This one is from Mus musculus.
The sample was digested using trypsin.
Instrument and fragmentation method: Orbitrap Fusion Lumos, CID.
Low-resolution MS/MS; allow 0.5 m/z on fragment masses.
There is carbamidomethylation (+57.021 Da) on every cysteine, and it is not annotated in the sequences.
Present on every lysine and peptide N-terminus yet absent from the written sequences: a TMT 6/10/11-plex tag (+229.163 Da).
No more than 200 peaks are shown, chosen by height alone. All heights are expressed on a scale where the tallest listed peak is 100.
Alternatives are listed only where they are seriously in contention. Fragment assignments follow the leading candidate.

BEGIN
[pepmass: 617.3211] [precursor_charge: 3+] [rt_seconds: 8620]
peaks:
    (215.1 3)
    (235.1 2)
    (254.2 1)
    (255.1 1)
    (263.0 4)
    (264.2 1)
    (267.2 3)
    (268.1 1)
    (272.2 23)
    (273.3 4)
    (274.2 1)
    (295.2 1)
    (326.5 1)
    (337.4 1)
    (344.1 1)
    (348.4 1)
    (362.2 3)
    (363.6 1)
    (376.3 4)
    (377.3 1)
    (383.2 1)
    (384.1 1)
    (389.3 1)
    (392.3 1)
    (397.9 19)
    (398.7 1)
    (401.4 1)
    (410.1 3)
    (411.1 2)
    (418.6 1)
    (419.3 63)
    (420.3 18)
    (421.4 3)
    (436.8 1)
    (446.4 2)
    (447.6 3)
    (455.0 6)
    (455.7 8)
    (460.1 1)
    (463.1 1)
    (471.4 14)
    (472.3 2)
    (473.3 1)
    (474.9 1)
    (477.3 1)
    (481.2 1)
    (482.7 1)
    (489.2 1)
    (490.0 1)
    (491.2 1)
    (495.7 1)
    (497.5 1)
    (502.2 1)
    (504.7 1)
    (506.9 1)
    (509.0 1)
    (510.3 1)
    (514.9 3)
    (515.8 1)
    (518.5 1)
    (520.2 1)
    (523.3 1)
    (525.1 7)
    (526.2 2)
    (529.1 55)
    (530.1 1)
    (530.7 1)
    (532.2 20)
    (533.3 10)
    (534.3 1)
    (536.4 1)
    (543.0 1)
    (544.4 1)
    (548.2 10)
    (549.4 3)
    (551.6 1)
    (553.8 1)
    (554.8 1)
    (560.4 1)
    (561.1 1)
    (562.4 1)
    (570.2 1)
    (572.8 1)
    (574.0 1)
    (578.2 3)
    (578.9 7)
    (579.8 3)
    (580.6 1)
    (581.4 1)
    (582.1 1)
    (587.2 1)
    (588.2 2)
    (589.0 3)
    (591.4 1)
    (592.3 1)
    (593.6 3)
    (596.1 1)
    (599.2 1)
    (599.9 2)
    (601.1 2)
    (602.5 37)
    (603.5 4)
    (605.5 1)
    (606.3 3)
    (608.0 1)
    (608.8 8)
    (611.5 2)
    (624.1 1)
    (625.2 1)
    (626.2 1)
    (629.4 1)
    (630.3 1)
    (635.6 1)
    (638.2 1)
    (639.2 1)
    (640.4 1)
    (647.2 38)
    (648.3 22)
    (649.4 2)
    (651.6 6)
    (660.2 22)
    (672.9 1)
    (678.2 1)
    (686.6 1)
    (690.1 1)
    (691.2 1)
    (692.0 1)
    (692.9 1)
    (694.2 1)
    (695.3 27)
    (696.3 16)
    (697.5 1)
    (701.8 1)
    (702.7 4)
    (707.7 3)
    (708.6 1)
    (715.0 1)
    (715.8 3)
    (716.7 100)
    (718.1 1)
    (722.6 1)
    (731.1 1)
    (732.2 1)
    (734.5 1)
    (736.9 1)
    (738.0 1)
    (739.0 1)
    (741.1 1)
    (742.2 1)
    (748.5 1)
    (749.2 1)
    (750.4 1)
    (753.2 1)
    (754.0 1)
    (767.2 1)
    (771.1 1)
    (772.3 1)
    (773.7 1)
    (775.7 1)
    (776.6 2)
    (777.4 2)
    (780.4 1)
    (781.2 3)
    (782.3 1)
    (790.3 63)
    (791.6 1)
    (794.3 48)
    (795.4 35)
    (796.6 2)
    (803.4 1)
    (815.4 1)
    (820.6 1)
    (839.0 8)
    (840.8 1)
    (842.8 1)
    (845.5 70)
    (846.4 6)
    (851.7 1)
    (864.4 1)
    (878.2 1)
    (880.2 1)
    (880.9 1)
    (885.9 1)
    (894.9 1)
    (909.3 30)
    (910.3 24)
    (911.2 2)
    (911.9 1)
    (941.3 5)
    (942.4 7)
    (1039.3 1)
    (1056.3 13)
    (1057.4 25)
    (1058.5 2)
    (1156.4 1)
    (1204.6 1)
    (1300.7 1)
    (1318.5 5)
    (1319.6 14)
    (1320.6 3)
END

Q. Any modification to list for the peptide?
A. None to report.

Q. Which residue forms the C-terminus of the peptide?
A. The residue is arginine (R).

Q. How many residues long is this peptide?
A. Residues: 13.

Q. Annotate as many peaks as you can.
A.
272.2	y2
397.9	y6²⁺
419.3	y3
420.3	y3+i
455.7	b6²⁺
471.4	y7²⁺
529.1	y8²⁺ or b7²⁺
532.2	y4
548.2	b3
549.4	b3+i
578.2	y9²⁺
602.5	b8²⁺
647.2	y5
660.2	b9²⁺
695.3	b4
716.7	b10²⁺
790.3	b11²⁺
794.3	y6 or b5
909.3	b6
941.3	y7
1056.3	y8 or b7
1318.5	b9

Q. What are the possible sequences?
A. NGFFVDFFDIFPR
Certainty: firm